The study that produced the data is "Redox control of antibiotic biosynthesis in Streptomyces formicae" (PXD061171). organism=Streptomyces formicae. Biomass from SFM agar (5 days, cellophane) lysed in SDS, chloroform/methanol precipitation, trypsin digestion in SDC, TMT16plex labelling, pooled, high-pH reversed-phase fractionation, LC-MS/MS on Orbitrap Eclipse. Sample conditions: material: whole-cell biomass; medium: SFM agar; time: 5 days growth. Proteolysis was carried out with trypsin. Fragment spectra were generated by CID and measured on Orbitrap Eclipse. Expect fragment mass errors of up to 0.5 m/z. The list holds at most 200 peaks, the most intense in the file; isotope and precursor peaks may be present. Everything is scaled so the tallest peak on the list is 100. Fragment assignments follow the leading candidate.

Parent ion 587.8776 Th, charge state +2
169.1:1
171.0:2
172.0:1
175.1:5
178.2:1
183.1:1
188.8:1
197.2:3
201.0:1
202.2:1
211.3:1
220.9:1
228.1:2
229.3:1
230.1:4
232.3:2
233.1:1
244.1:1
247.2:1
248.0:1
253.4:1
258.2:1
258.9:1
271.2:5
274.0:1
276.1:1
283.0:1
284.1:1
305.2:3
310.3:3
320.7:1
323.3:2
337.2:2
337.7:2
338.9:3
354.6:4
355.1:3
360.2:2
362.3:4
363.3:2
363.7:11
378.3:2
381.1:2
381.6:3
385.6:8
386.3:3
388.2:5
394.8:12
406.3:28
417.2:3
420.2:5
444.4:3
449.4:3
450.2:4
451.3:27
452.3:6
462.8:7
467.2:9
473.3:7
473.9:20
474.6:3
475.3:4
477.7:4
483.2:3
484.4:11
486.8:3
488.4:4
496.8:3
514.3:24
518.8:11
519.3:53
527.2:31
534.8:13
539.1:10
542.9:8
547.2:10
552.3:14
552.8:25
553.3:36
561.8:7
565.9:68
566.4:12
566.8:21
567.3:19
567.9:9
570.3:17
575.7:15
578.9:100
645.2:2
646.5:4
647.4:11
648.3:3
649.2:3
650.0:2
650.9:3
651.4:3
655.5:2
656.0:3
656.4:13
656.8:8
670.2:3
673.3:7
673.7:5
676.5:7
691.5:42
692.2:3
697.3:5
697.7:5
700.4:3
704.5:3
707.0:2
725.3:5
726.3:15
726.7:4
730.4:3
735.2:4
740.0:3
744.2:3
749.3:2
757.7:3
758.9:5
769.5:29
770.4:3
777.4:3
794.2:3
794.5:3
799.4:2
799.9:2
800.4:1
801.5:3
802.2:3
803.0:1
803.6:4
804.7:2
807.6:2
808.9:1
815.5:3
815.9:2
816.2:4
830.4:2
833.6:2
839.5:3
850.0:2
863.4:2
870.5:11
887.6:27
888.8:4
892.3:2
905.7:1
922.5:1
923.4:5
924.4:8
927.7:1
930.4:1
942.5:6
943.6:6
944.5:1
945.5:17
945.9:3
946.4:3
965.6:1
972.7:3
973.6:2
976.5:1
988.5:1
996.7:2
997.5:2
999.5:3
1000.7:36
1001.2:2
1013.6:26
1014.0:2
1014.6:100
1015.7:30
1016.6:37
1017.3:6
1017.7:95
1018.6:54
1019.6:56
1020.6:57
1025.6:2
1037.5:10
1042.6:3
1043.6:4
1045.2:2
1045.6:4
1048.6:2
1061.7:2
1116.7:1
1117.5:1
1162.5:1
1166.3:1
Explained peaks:
mz,ion
175.1,y1 +R
484.4,y4 +PVL
656.4,y6 +AT
769.5,y7 +L
406.3,b1 +[+304.2071]-T
519.3,b2 +L
691.5,b4 +AT
887.6,b6 +PV
1000.7,b7 +L
271.2,y2-NH3
467.2,y4-NH3
567.3,y5-H2O
578.9,parent-H2O(2+)
Best hit: [+304.2071]-TLATPVLR
Confidence: 95%
Runners-up: none in contention
Modifications: a TMTpro tag on the N-terminus
Monoisotopic mass: 1173.7406 Da
Matched intensity: 22%
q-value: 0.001
Source protein: Octaprenyl-diphosphate synthase, Dimethylallyltransferase, Geranyltranstransferase (Farnesyldiphosphate synthase), Geranylgeranyl pyrophosphate synthetase (KY5_7136, A0A291QL05)
Organism: Streptomyces formicae
Precursor neutral mass: 1173.741 Da
Residues whose order the peaks leave open: A3-T4, P5-V6